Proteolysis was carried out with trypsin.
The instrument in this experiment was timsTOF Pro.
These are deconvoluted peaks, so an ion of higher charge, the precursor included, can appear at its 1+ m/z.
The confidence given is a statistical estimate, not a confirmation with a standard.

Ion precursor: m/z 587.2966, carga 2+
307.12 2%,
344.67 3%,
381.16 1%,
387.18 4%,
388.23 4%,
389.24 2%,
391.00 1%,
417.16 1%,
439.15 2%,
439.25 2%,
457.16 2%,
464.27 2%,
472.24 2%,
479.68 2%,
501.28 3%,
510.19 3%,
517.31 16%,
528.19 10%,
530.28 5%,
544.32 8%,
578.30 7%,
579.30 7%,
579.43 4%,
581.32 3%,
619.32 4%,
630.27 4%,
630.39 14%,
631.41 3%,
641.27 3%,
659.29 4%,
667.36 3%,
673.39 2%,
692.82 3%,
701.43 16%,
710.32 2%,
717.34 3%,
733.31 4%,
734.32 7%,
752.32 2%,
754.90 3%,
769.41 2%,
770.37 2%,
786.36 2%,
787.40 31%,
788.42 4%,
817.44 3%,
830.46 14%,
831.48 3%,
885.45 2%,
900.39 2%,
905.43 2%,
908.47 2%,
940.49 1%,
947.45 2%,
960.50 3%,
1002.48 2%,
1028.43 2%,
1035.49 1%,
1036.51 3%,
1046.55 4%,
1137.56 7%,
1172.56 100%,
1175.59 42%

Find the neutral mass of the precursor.
Multiplying (m/z − 1.00728) by 2 gives a neutral mass of 1172.579 Da.

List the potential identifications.
DGK(hib)DQGVNVR, probability 0.90

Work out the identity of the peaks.
ion	m/z
b5-NH3++	307.12
b3	387.18
y3	388.23
y8++	501.28
y5	544.32
precursor-H2O++	578.30
b5	630.27
y7-H2O	769.41
y7-NH3	770.37
b7	786.36
y7	787.40
b8	900.39

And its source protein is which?
Epsin-1 (Epn1, Q80VP1), residues 115 to 124 (not unique: other genes encoding it, 1).

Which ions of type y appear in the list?
y3, y5, y7 and y8.

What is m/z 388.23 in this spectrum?
The identity of the m/z 388.23 peak is y3: the last 3 residues (NVR), charge 1+.

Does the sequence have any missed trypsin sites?
No missed sites.